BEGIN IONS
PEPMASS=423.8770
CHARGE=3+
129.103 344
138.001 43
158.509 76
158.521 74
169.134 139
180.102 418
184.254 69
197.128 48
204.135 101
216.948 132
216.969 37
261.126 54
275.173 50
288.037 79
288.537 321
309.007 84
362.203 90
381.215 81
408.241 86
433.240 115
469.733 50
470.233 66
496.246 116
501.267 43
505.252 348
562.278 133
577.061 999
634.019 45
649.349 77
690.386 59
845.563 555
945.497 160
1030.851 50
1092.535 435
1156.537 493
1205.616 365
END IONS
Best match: LM(ox)ATM(ox)KEASAGK
Assignment confidence: 99%
Elemental formula: C51H92N14O19S2; Monoisotopic mass: 1268.6105 Da; Explained intensity: 40%; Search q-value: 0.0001; Protein: Large ribosomal subunit protein uL10 (rplJ, P0A7J5); Species: Escherichia coli; Neutral mass: 1268.609 Da
Marked peaks:
- 204.14: y2 +GK
- 275.17: y3 +A
- 362.20: y4 +S
- 433.24: y5 +A
- 562.28: y6 +E
- 690.39: y7 +K
- 469.73: y9++ +TM(ox)
- 505.25: y10++ +A
- 1156.54: y11 +M(ox)
- 261.13: b2 +LM(ox)
- 129.10: y1-H2O
- 945.50: y10-CH4SO
- 496.25: y10-H2O++
- 1092.54: y11-CH4SO
- 197.13: b2-CH4SO

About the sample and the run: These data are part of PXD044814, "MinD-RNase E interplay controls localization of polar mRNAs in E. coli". The sample analysed here came from Escherichia coli. The sample: strain: chi1488 (minicell-producing); material: minicells (cell poles); extract: anti-GFP pull-down of MS2-GFP-bound RNA, on-bead tryptic digest. The proteins had been digested by trypsin. Instrument = Q Exactive Plus. Processing: isotope clusters collapsed and converted to charge 1; other peaks left as measured.